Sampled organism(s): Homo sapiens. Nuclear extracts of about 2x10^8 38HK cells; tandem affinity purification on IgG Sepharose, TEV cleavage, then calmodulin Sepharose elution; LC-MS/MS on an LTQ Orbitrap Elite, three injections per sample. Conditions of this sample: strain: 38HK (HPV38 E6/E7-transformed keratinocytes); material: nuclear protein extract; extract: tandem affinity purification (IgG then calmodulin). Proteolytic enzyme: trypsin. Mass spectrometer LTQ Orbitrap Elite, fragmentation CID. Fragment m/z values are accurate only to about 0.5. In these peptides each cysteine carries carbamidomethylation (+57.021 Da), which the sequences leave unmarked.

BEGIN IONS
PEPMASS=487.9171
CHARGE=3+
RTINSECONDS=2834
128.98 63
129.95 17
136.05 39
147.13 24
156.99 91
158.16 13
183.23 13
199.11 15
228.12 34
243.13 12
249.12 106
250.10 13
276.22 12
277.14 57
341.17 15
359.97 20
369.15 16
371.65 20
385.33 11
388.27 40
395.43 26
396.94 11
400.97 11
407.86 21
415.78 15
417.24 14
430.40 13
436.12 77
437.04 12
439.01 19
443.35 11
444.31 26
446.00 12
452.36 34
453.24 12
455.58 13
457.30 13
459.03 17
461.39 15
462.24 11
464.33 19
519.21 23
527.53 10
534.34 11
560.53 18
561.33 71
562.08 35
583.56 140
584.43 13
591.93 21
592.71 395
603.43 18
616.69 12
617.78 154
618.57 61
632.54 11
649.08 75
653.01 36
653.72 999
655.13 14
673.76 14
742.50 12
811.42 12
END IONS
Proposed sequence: RTLEESNSGPLMK - more likely than not
Measured neutral mass: 1460.729 Da
Peak labels: {"147.13": "y1", "583.56": "b11-H2O^2", "592.71": "b11^2", "653.72": "y12^2"}